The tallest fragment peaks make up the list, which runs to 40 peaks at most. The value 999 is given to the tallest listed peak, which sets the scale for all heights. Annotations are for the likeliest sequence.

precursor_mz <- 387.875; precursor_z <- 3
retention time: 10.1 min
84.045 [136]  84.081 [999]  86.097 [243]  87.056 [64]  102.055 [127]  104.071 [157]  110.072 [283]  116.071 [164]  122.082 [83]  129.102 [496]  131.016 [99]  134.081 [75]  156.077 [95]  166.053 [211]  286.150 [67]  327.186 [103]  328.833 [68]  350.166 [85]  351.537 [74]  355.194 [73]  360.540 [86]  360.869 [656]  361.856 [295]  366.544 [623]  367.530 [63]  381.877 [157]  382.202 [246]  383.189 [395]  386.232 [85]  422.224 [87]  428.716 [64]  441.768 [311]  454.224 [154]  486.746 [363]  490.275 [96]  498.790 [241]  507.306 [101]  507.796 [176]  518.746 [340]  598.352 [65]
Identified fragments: {"immonium E-H2O": 84.045, "immonium K-NH3": 84.081, "immonium L/I": 86.097, "immonium N": 87.056, "immonium E": 102.055, "y1": 166.053, "b2": 286.150, "prec-CH4SO 3+": 366.544, "prec-H2O 3+": 381.877, "y6 2+": 382.202, "b7 2+": 441.768, "b8-NH3 2+": 490.275, "b8 2+": 498.790}
Top hit: RELARQKNM(ox) (probable)
Modified residues: oxidation on M9; Calculated monoisotopic mass: 1160.6084 Da; Backbone bonds with an ion: 4 of 8; Precursor neutral mass: 1160.603 Da

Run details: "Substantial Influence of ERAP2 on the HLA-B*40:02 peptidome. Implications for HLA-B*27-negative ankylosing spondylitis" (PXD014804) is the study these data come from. The sample was sourced from Homo sapiens. Conditions of this sample: strain: HMy2.C1R transfected with HLA-B*40:02; material: B lymphoblastoid cells; extract: HLA class I-bound peptides (W6/32 immunoaffinity, acid elution). Sample preparation did not include digestion with a protease. How were the spectra acquired? On Q Exactive, using HCD.